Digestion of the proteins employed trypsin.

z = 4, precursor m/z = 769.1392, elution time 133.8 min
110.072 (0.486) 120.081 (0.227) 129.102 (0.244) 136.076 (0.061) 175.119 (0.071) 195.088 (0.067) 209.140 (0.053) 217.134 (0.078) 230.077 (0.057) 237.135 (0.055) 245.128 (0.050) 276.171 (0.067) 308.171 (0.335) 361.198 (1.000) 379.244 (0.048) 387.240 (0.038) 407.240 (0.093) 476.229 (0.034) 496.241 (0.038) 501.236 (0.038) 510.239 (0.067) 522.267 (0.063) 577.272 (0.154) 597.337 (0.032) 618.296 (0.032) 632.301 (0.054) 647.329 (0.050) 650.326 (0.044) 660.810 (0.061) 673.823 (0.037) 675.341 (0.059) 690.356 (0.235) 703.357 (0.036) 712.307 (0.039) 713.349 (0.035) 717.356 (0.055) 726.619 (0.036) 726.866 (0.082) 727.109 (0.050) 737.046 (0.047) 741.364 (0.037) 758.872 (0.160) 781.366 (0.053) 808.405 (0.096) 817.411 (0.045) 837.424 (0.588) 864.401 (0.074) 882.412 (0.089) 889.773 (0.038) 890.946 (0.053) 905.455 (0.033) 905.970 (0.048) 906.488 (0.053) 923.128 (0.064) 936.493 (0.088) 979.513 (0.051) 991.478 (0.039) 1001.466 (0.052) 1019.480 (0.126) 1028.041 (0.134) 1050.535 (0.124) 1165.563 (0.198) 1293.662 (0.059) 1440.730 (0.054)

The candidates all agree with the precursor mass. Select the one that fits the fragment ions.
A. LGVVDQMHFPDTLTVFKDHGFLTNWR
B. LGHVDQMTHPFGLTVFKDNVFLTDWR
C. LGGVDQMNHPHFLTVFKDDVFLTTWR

Option B: LGHVDQMTHPFGLTVFKDNVFLTDWR.

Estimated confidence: 0.99
Fragment annotation: y1 at 175.119, y2 at 361.198, y3 at 476.229, y4 at 577.272, y5 at 690.356, y6 at 837.424, y7 at 936.493, y8 at 1050.535, y9 at 1165.563, y10 at 1293.662, y10++ at 647.329, y11 at 1440.730, y15++ at 905.970, y16++ at 979.513, y17++ at 1028.041, y22+++ at 889.773, b3 at 308.171, b4 at 407.240, b5 at 522.267, b6 at 650.326, b7 at 781.366, b8 at 882.412, b9 at 1019.480, b9++ at 510.239, b11++ at 632.301, b12++ at 660.810, b13++ at 717.356, b15++ at 817.411, b16++ at 890.946, b18+++ at 675.341, b19+++ at 713.349, b8-H2O at 864.401, b9-H2O at 1001.466, b9-H2O++ at 501.236, b14-H2O++ at 758.872, b15-H2O++ at 808.405, a4 at 379.244, a9 at 991.478, GH internal at 195.088, HV-CO internal at 209.140, PF-CO internal at 217.134, DN internal at 230.077, HV internal at 237.135, PF internal at 245.128, FK internal at 276.171, imm(H) at 110.072, imm(F) at 120.081